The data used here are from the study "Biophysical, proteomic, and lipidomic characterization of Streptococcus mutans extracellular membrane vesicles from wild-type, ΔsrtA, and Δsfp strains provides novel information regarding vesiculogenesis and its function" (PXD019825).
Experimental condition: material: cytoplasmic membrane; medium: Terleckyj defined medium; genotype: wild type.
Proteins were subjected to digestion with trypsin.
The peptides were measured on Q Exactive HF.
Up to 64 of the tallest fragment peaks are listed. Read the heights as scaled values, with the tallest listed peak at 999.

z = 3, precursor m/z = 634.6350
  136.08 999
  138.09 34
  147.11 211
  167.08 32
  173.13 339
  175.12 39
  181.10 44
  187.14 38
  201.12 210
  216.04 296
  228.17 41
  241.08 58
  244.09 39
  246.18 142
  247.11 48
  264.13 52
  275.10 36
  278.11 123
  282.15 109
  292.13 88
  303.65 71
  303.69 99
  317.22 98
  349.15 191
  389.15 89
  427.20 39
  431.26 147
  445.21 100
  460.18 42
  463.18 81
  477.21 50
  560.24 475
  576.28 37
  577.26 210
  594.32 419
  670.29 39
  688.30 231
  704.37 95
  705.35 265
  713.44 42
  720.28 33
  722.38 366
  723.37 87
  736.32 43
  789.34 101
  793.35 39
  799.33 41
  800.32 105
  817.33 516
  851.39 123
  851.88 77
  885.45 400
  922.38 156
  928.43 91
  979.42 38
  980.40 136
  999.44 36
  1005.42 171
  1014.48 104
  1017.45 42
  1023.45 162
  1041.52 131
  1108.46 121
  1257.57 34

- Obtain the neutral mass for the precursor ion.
  1900.883 Da [(m/z − 1.00728) × 3].

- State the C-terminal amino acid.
  K (lysine).

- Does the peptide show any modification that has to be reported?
  No.

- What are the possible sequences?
  VTPPSYDQEYQYNAVK (confidence 0.99)

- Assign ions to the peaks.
  136.08 [immonium Y]; 147.11 [y1]; 173.13 [a2]; 201.12 [b2]; 228.17 [y2-H2O]; 244.09 [int(DQ)]; 246.18 [y2]; 264.13 [int(YQ-CO)]; 278.11 [int(YN)]; 282.15 [int(PPS)]; 292.13 [int(YQ)]; 317.22 [y3]; 349.15 [int(YNA)]; 431.26 [y4]; 445.21 [int(PPSY)]; 463.18 [int(PSYD)]; 477.21 [int(QYNA)]; 560.24 [int(PPSYD)]; 594.32 [y5]; 688.30 [int(PPSYDQ)]; 705.35 [y6-NH3]; 720.28 [int(PSYDQE)]; 722.38 [y6]; 851.39 [y14++]; 885.45 [y7]; 999.44 [b9-H2O]; 1014.48 [y8]; 1017.45 [b9]; 1257.57 [y10]